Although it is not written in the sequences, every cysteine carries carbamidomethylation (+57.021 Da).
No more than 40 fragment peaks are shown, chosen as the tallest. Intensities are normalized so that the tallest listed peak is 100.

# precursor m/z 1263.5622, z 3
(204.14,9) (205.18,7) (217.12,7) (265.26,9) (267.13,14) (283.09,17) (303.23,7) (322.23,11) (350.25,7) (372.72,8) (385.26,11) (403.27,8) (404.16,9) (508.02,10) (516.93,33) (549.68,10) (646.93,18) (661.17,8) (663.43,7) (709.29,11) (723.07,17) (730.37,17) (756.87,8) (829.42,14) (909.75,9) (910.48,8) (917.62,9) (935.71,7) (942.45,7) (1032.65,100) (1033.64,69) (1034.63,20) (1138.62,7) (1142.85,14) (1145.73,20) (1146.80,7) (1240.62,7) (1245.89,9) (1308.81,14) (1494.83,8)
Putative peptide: IMDDDSYGVDGMDLTSQGAGTYWYLPPECFVVGK selected as M+2
P(correct): 0.90
Chemical formula: C168H244N38O56S3
Explained intensity: 57%
Bonds covered: 10 of 33
Source protein: Serine/threonine-protein kinase tousled-like 1 (TLK1, Q9UKI8)
Organism: Homo sapiens
Fragment matches:
(204.14,9)(y2) (205.18,7)(?) (217.12,7)(a2) (265.26,9)(?) (267.13,14)(?) (283.09,17)(?) (303.23,7)(y3) (322.23,11)(?) (350.25,7)(?) (372.72,8)(?) (385.26,11)(y4-NH3) (403.27,8)(?) (404.16,9)(?) (508.02,10)(?) (516.93,33)(y9++) (549.68,10)(y5) (646.93,18)(?) (661.17,8)(?) (663.43,7)(?) (709.29,11)(y6) (723.07,17)(?) (730.37,17)(?) (756.87,8)(?) (829.42,14)(y13++) (909.75,9)(?) (910.48,8)(?) (917.62,9)(y8-H2O) (935.71,7)(y8) (942.45,7)(?) (1032.65,100)(y9) (1033.64,69)(y9 iso1) (1034.63,20)(?) (1138.62,7)(?) (1142.85,14)(?) (1145.73,20)(y10) (1146.80,7)(y10 iso1) (1240.62,7)(?) (1245.89,9)(?) (1308.81,14)(y11) (1494.83,8)(y12)

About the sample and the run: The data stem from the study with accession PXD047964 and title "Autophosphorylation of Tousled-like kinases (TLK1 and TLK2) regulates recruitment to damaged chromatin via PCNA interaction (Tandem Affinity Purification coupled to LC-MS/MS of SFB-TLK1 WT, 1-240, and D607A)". The sample is from Homo sapiens. Sample conditions: strain: HEK293T; material: cells; treatment: tandem affinity purification with SFB-TLK1 bait; extract: streptavidin and S-protein affinity purified complexes. Proteins were digested with trypsin. MS/MS acquired on Orbitrap Fusion Lumos. Fragment tolerance: 0.5 m/z.